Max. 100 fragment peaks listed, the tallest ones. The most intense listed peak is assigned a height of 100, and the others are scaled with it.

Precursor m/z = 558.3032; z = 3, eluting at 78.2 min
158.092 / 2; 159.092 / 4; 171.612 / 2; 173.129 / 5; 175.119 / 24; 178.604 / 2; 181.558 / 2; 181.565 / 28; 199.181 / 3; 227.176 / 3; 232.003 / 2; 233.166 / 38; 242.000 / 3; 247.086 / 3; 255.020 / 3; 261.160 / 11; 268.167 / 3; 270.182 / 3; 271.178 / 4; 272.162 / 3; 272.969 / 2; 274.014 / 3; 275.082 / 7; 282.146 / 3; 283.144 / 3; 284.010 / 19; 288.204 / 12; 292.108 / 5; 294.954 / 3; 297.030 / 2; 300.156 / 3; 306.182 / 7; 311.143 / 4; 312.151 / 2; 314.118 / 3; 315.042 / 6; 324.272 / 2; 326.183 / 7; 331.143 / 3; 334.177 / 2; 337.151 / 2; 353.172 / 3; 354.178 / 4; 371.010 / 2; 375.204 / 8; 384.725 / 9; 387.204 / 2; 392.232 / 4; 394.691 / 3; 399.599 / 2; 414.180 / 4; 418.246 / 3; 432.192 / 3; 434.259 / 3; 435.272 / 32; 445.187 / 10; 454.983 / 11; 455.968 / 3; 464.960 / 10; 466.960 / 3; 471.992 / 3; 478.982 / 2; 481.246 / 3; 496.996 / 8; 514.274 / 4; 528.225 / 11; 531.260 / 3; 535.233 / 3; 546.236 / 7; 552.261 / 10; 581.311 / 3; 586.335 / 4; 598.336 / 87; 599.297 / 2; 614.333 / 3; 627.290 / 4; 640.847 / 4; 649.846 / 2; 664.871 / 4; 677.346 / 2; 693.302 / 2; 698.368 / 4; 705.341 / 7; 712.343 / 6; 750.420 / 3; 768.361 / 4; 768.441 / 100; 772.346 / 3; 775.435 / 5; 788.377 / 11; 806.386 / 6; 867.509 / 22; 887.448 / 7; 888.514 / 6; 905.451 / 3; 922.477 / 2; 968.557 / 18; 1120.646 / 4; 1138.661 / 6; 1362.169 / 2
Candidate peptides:
#1 FINC(cam)K(ac)TVK(ac)YFLR	90%
Modified residues: carbamidomethylation on C4, acetylation on K5 and acetylation on K8; Formula: C79H121N19O19S; Matched intensity: 66%; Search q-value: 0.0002; Source protein: N-terminal acetyltransferase A complex subunit NAT1 (NAT1, P12945)
Annotated peaks: 158.092 -> y1-NH3; 175.119 -> y1; 233.166 -> a2; 247.086 -> int NC(cam)-CO; 261.160 -> b2; 270.182 -> int VK(ac); 271.178 -> y2-NH3; 272.162 -> int K(ac)T; 275.082 -> int NC(cam); 288.204 -> y2; 306.182 -> int K(ac)Y-CO; 331.143 -> int C(cam)K(ac); 334.177 -> int K(ac)Y; 353.172 -> b5^2; 375.204 -> b3; 384.725 -> y5^2; 394.691 -> b6-H2O^2; 414.180 -> int C(cam)K(ac)T-H2O; 418.246 -> y3-NH3; 432.192 -> int C(cam)K(ac)T; 434.259 -> y6^2; 435.272 -> y3; 445.187 -> int NC(cam)K(ac); 481.246 -> int K(ac)YF; 531.260 -> int C(cam)K(ac)TV; 535.233 -> b4; 546.236 -> int NC(cam)K(ac)T; 581.311 -> y4-NH3; 598.336 -> y4; 640.847 -> y9-H2O^2; 649.846 -> y9^2; 677.346 -> a5; 705.341 -> b5; 768.441 -> y5; 788.377 -> b6-H2O; 806.386 -> b6; 867.509 -> y6; 887.448 -> b7-H2O; 905.451 -> b7; 968.557 -> y7; 1120.646 -> y8-H2O; 1138.661 -> y8

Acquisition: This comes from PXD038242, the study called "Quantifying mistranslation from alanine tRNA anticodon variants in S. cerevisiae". This sample is of Saccharomyces cerevisiae origin. Conditions of this sample: material: cells; medium: medium lacking leucine and uracil. Cleavage enzyme: trypsin. MS instrument: Orbitrap Eclipse | fragmentation: HCD.